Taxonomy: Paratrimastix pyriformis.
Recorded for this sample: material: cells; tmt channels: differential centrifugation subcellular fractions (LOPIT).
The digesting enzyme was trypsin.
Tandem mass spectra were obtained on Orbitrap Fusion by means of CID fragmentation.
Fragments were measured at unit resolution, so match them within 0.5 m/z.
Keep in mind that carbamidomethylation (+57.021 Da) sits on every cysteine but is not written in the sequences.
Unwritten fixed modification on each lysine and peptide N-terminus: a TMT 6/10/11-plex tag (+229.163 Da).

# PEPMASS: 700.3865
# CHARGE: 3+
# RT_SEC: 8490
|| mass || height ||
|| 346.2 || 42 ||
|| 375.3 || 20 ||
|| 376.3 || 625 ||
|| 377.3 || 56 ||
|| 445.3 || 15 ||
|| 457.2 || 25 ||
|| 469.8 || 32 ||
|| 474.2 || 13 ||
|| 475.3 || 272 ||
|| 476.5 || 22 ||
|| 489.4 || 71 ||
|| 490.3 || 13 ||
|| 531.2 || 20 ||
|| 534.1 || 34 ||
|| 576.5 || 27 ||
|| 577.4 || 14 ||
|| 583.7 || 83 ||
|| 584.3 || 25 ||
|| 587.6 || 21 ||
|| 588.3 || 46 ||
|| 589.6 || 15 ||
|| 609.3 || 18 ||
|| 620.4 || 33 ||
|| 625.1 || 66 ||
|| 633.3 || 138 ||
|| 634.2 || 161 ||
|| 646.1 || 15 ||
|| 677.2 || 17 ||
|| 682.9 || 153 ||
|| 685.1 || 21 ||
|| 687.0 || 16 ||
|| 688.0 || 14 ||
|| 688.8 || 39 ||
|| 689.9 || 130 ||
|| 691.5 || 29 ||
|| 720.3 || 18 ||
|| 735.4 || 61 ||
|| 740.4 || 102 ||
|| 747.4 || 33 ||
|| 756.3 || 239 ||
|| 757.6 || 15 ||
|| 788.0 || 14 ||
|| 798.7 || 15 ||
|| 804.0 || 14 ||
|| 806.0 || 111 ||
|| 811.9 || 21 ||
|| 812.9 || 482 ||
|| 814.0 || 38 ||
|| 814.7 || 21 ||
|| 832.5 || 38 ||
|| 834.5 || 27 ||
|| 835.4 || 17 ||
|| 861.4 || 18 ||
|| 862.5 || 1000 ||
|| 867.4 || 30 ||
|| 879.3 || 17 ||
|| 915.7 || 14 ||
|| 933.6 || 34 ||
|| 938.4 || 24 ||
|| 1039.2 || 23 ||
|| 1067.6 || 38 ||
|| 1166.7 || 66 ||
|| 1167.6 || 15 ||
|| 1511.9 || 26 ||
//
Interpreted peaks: 376.3 = y(1), 475.3 = y(2), 588.3 = y(3), 832.5 = y(5), 933.6 = y(6), 633.3 = b(5), 867.4 = b(7), 938.4 = b(8), 469.8 = b(8)^2+, 1067.6 = b(9), 1166.7 = b(10), 583.7 = b(10)^2+, 634.2 = b(11)^2+, 756.3 = b(13)^2+, 812.9 = b(14)^2+, 862.5 = b(15)^2+, 457.2 = y(2)-H2O, 689.9 = b(12)-H2O^2+, 747.4 = b(13)-H2O^2+, 377.3 = y(1) isotope, 1167.6 = b(10) isotope
Assignment: GFAGASFAEVTEDLVK (prob. 0.99)
Chemical formula: C90[13C]8H153N19[15N]2O29
Calculated mass: 2098.1352 Da
Error: +1.2 ppm
Source protein: Narbonolide/10-deoxymethynolide synthase PikA1 (PAPYR_8948, A0ABQ8U9J5)
Residues: 6226-6241
Organism: Paratrimastix pyriformis
Measured neutral mass: 2098.138 Da
Specificity: one end was not made by the enzyme
Order not shown by the fragments: G1-A5, S6-F7, E12-D13